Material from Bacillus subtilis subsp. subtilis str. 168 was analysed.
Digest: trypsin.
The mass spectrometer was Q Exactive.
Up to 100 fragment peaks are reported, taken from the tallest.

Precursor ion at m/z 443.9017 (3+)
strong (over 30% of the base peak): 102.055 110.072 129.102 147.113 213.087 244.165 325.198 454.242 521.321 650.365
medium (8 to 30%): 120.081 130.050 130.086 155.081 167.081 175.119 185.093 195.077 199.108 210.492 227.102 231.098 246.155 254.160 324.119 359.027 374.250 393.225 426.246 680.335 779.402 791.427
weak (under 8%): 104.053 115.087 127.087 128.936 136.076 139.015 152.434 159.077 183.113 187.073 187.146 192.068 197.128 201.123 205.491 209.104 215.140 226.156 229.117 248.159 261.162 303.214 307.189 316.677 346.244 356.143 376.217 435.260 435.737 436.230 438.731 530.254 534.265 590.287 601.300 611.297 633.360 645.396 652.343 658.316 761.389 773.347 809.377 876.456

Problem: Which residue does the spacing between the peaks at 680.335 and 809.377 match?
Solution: The gap is 129.042, which matches glutamate (E), residue mass 129.043.

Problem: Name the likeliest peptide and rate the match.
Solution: RPAEPEEFARK
How sure: confident, 99%
Other contenders: n/a

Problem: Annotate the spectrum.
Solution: E immonium = 102.055 | F immonium = 120.081 | y1-18 = 129.102 | y1-17 = 130.086 | y1 = 147.113 | internal EP-28 = 199.108 | internal EP = 227.102 | b2 = 254.160 | y4^2 = 261.162 | y2 = 303.214 | b3-18 = 307.189 | y5-18^2 = 316.677 | b3 = 325.198 | internal EPE = 356.143 | y3 = 374.250 | a4 = 426.246 | b4-18 = 436.230 | y7^2 = 438.731 | b4 = 454.242 | y4 = 521.321 | y9-17^2 = 530.254 | b5-17 = 534.265 | y5 = 650.365 | a6 = 652.343 | b6 = 680.335 | y6-18 = 761.389 | y6 = 779.402 | b7 = 809.377 | y7 = 876.456

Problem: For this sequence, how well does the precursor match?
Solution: Against the calculated m/z of 443.9018, the error is -0.3 ppm.

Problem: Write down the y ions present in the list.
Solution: y1, y2, y3, y4, y5, y6 and y7.

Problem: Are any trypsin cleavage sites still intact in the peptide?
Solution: Number missed: 1, directly after R10.